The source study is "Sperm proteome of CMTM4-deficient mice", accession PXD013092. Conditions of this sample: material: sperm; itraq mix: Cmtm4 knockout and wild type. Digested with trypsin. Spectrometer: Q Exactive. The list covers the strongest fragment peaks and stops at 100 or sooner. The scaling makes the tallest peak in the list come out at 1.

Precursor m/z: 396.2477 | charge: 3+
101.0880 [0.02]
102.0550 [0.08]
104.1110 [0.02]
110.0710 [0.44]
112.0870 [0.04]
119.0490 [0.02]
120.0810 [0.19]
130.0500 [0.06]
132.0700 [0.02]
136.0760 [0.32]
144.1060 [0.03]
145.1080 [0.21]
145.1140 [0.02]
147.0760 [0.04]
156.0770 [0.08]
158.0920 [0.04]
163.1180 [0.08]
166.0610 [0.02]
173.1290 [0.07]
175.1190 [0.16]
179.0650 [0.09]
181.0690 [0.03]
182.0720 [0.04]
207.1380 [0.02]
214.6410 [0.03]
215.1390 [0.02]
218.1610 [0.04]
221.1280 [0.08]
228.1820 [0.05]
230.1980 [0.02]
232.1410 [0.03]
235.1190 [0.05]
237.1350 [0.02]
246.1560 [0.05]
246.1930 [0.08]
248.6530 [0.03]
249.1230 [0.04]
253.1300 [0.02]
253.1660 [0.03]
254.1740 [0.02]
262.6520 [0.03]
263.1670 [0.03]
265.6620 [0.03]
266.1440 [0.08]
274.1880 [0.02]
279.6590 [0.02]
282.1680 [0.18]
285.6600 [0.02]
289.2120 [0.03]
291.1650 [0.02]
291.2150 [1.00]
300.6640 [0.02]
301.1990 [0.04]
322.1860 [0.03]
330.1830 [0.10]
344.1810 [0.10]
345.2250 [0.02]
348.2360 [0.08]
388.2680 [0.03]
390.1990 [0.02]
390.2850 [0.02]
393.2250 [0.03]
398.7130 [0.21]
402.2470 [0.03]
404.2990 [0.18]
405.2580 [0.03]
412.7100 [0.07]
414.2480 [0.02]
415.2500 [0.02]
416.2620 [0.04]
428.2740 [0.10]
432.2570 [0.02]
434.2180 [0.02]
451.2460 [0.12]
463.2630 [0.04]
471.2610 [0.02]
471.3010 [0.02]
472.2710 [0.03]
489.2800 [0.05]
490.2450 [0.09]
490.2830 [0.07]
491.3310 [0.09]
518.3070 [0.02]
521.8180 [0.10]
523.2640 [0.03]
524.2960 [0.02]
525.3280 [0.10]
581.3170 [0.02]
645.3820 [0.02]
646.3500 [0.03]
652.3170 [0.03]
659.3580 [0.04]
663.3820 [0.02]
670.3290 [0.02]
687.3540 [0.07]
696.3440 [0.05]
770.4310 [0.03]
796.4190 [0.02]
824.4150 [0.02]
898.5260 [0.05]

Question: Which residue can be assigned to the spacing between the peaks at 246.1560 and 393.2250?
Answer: The separation is 147.0690, consistent with phenylalanine (F) at residue mass 147.0684.

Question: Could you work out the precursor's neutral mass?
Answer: The m/z less the proton mass (1.00728), all multiplied by 3, is 1185.721 Da.

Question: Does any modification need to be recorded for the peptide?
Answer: Reportable modification: yes; an iTRAQ 4-plex tag on the N-terminus and an iTRAQ 4-plex tag on K7.

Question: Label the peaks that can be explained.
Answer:
* 291.2150 = y1 +K[+144.1021]
* 428.2740 = y2 +H
* 214.6410 = y2++
* 525.3280 = y3 +P
* 263.1670 = y3++
* 246.1560 = b1 +[+144.1021]-T
* 393.2250 = b2 +F
* 274.1880 = y1-NH3
* 645.3820 = b4-NH3
* 218.1610 = a1
* 110.0710 = immonium H
* 112.0870 = immonium R-NH3
* 120.0810 = immonium F
* 145.1080 = cleaved tag

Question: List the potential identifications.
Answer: [+144.1021]-TFLRPHK[+144.1021] [probable, 85%]

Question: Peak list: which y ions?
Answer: y1, y2 and y3.

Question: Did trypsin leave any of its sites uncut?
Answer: No.

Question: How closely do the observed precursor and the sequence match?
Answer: The deviation from the calculated m/z of 396.2481 is -1.1 ppm.

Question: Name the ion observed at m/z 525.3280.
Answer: m/z 525.3280, ion y3, the last 3 residues (PHK), charge 1+.